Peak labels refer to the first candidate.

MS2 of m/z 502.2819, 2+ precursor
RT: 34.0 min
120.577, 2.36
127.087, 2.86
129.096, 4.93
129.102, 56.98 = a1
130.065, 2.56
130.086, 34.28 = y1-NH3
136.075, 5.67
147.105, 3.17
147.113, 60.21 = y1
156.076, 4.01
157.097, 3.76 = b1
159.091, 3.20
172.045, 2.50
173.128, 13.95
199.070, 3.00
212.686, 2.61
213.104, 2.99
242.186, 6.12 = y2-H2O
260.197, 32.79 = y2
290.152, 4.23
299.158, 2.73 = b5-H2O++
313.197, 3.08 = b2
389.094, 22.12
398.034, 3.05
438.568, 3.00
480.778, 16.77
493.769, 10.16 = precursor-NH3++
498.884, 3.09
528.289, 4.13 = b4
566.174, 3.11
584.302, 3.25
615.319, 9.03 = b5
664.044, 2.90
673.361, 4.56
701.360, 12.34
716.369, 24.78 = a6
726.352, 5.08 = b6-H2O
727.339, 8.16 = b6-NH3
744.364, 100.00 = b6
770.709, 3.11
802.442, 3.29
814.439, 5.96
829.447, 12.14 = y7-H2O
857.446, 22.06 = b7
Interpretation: [Carbamyl]-IRQSSELK, highly likely
Error: +3.4 ppm | Intensity explained: 73% | Cleavages seen: 6 of 7 | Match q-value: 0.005 | From protein: Tumor protein D54 isoform X1 (LOC113501754, A0A7E5WF38) | Neutral mass: 1002.549 Da | Residues whose order the peaks leave open: Q3-S4

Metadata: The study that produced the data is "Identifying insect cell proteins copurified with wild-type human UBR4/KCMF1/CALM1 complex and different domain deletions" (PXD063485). The biological material was derived from Trichoplusia ni. Recorded for this sample: strain: High Five cells; material: purified recombinant human UBR4/KCMF1/CALM1 complex with copurified insect proteins; extract: HisTrap affinity and size-exclusion purification. Peptides were produced with trypsin as the protease. How were the spectra acquired? On Orbitrap Exploris 480, using HCD.